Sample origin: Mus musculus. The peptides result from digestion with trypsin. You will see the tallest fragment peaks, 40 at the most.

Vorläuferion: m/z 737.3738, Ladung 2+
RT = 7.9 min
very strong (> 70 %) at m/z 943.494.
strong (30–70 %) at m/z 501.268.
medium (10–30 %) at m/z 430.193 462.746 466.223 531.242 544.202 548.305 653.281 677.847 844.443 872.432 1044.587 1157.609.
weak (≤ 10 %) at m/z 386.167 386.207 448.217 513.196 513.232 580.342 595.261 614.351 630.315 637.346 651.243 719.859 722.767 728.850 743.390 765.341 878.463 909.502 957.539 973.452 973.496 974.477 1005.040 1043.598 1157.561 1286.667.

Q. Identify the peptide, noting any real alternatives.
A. TSQDVVTEIPQEK, 99%

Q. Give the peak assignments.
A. y3-H2O (386.21), int. SQDV (430.19), y4 (501.27), b5-H2O (513.23), b5 (531.24), y5 (614.35), b6 (630.32), y12-H2O++ (677.85), parent-NH3++ (728.85), y6 (743.39), y7 (844.44), y8 (943.49), b9 (973.50), y10 (1157.61)

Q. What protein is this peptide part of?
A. Dynein axonemal assembly factor 19 (Dnaaf19, Q9D9P2), residues 82 to 94.

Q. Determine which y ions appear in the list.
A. y4, y5, y6, y7, y8 and y10.

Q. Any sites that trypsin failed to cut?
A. No, none.

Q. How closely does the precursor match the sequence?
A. The error is -1.9 ppm, given a calculated m/z of 737.3752.